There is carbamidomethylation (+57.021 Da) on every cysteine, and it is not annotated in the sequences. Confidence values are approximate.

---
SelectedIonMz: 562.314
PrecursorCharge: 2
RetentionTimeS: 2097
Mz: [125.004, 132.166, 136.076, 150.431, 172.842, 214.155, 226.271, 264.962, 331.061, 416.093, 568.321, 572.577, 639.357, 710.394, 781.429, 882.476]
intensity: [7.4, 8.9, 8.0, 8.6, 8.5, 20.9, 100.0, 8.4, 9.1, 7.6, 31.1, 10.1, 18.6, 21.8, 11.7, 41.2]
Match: QLTAAAPAGPAR (high, 90%)
Molecular formula: C48H82N16O15 | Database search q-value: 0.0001 | Source protein: RNA helicase (CHLRE_17g727700v5, A0A2K3CQR4) | Protein positions: 561-572 | Measured neutral mass: 1122.613 Da
Assigned peaks: [(882.476, "y10"), (568.321, "y6"), (710.394, "y8"), (214.155, "a2"), (639.357, "y7"), (781.429, "b9")]

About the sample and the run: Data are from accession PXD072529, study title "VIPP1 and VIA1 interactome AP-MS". The study's record names Synechocystis sp. PCC 6803 and Chlamydomonas reinhardtii. Digested with trypsin. Fragmentation mode: HCD.